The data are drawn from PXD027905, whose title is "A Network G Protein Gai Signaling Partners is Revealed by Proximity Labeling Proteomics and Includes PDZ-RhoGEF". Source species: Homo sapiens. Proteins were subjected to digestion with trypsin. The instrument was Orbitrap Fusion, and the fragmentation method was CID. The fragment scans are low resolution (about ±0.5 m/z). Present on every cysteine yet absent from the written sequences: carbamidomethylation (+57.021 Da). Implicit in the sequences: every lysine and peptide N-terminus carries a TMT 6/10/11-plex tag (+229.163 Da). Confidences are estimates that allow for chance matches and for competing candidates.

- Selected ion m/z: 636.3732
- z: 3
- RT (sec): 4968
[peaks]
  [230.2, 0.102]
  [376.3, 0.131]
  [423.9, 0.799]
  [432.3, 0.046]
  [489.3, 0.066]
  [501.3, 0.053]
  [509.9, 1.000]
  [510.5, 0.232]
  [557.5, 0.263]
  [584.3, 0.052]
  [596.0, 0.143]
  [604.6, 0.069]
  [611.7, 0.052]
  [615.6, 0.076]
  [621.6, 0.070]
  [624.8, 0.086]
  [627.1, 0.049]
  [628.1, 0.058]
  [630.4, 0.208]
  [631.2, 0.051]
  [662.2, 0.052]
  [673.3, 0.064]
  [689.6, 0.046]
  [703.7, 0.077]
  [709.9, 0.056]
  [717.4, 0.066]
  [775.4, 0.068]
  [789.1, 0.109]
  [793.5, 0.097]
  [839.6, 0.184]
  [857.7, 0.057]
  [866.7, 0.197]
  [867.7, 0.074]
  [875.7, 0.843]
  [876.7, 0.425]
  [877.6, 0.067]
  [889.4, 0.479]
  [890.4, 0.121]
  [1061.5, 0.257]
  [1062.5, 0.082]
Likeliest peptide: TGLSEGDGDKLK [firm]
Modifications: only the fixed ones; Error: -0.1 ppm; Bonds covered: 7 of 11; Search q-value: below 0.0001; Protein's organism: Homo sapiens; Residues whose order the peaks leave open: G2-L3, S4-E5, G6-D7, G8-D9
Ions assigned: 376.3 [y1], 489.3 [y2], 423.9 [y3²⁺], 509.9 [y5²⁺], 596.0 [y7²⁺], 789.1 [y11²⁺], 501.3 [b3], 717.4 [b5], 889.4 [b7], 1061.5 [b9], 709.9 [b10²⁺], 630.4 [parent-H2O³⁺], 890.4 [b7+i], 1062.5 [b9+i]